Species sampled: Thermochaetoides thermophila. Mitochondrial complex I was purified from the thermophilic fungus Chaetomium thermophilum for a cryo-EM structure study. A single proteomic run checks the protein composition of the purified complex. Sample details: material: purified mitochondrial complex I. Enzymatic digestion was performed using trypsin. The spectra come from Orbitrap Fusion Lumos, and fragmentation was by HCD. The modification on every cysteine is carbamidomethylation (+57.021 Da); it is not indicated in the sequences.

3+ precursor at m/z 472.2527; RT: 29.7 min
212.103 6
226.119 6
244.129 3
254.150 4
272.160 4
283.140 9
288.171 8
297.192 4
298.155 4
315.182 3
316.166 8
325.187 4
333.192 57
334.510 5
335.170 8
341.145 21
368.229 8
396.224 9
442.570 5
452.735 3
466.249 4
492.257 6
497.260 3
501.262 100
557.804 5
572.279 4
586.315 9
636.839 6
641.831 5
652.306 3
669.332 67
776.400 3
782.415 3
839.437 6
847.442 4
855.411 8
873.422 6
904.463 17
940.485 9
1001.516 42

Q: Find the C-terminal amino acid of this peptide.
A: K = lysine.

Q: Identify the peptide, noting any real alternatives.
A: AATGLPGAARTDWK
Probability correct: 0.99
Competing matches: none in contention

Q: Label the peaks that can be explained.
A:
226.119 → b3-H2O
244.129 → b3
254.150 → internal TGL-H2O
272.160 → internal TGL
283.140 → b4-H2O
315.182 → y2-H2O
316.166 → y2-NH3
325.187 → internal GLPG
333.192 → y2
396.224 → b5-H2O
452.735 → y8²⁺
466.249 → precursor-H2O³⁺
492.257 → y9-H2O²⁺
501.262 → y9²⁺
557.804 → y10²⁺
586.315 → y11²⁺
636.839 → y12²⁺
776.400 → y6
847.442 → y7
904.463 → y8
1001.516 → y9

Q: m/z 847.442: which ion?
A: The signal at m/z 847.442 corresponds to y7, namely the last 7 residues (AARTDWK), charge 1+.

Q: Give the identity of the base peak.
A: m/z 501.262, ion y9²⁺, the last 9 residues (PGAARTDWK), charge 2+.

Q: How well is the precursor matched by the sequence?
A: The calculated m/z is 472.2528, so the error is -0.1 ppm.

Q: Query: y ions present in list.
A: y2, y6, y7, y8, y9, y10, y11 and y12.